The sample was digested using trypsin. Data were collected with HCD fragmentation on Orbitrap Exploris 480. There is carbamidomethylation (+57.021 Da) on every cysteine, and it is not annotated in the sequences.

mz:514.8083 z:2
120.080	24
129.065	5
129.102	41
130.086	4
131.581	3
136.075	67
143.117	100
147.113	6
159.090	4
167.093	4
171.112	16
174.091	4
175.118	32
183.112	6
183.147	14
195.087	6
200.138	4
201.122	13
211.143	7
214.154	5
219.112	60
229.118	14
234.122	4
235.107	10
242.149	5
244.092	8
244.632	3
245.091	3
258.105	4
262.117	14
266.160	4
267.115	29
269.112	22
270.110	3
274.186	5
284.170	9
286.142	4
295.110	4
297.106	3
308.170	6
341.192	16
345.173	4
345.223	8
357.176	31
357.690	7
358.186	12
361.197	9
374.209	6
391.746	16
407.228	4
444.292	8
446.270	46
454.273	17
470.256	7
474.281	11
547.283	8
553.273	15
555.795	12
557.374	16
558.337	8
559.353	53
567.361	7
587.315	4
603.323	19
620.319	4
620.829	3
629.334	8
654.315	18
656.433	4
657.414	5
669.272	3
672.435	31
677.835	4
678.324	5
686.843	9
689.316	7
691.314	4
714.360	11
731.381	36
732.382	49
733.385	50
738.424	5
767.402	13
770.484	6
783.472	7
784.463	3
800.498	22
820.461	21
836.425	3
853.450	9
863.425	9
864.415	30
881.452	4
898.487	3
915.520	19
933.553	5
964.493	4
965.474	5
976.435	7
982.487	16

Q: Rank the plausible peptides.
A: LDQLITAVR
Estimated confidence: firm
Runners-up: nothing close

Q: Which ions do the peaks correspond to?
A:
175.118,y1
201.122,a2
229.118,b2
274.186,y2
345.223,y3
357.176,b3
391.746,y7-H2O++
446.270,y4
470.256,b4
559.353,y5
672.435,y6
783.472,y7-NH3
800.498,y7
898.487,y8-NH3
915.520,y8

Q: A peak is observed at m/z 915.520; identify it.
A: Ion: y8. m/z: 915.520. Corresponds to the last 8 residues (DQLITAVR), charge 1+.

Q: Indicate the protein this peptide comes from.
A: Histidine--tRNA ligase (hars-1, P34183), residues 507 to 515.

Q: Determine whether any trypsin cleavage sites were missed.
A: No missed sites.